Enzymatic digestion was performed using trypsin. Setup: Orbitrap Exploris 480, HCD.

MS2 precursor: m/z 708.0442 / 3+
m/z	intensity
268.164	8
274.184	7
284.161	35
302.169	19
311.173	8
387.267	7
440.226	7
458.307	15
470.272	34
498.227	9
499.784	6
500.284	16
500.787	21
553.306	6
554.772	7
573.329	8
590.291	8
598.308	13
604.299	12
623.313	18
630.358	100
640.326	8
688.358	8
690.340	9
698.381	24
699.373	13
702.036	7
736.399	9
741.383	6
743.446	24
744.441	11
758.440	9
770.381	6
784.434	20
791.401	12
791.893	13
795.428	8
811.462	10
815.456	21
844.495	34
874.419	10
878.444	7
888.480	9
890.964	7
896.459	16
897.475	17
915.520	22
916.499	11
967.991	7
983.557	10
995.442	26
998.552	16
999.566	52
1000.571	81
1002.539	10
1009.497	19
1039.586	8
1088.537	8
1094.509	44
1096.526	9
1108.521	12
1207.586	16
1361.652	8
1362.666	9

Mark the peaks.
274.18 = y2; 387.27 = y3; 458.31 = y4; 498.23 = b10++; 573.33 = y5; 604.30 = b12++; 630.36 = y6; 690.34 = b14++; 699.37 = y14-NH3++; 702.04 = prec-H2O+++; 743.45 = y7; 844.50 = y8; 915.52 = y9; 967.99 = y19-NH3++; 995.44 = b10; 1094.51 = b11; 1207.59 = b12; 1361.65 = b14-H2O; 1362.67 = b14-H2O 13C

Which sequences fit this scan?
{"AVDDGIHTADVLATLGDALVR": "secure"}

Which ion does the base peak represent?
The m/z 630.358 peak is y6, meaning the last 6 residues (GDALVR), charge 1+.

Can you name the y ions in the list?
y2, y3, y4, y5, y6, y7, y8 and y9.

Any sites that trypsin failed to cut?
None were missed.